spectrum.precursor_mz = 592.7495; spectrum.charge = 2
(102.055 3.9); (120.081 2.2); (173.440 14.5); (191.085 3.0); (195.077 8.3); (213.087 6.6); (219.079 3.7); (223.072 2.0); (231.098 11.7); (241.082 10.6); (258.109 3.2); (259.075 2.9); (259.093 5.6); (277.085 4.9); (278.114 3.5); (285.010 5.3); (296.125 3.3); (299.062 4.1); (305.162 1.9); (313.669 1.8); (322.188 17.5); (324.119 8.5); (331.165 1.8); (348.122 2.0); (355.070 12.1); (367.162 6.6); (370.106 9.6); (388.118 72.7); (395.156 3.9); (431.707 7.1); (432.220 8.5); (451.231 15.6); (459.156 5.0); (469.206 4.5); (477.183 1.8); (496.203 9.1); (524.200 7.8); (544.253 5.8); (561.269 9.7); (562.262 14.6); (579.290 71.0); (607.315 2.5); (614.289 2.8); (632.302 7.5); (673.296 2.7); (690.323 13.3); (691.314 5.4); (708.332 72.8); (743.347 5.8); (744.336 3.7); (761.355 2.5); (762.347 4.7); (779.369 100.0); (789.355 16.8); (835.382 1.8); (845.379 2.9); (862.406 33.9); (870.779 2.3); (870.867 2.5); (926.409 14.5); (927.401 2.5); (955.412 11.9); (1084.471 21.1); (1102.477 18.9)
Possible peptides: {"EEM[Oxidation]AEQERF": 0.99}
Chemical formula: C48H73N13O20S
Calculated monoisotopic mass: 1183.4816 Da
Error: +2.4 ppm
Explained intensity: 67%
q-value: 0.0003
Protein: Nuclear pore complex protein Nup133 (NUP133, Q8WUM0)
Position in protein: 993-1001
Taxon: Homo sapiens
Measured neutral mass: 1183.484 Da
Residues whose order the peaks leave open: R8-F9
Fragment assignments: 322.188 -> y2 | 451.231 -> y3 | 579.290 -> y4 | 708.332 -> y5 | 779.369 -> y6 | 926.409 -> y7 | 259.093 -> b2 | 305.162 -> y2-NH3 | 562.262 -> y4-NH3 | 690.323 -> y5-H2O | 761.355 -> y6-H2O | 762.347 -> y6-NH3 | 862.406 -> y7-CH4SO | 241.082 -> b2-H2O | 388.118 -> b3-H2O | 459.156 -> b4-H2O | 955.412 -> b8-CH4SO | 102.055 -> a1 | 231.098 -> a2 | 191.085 -> internal M[Oxidation]A-CO | 219.079 -> internal M[Oxidation]A | 258.109 -> internal EQ | 259.075 -> internal EM[Oxidation]-H2O | 277.085 -> internal EM[Oxidation] | 348.122 -> internal EM[Oxidation]A | 120.081 -> immonium F

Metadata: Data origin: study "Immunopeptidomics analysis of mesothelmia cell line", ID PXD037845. The sample comes from Homo sapiens. No protease step here; the peptides were measured undigested. For these measurements the instrument was Orbitrap Fusion.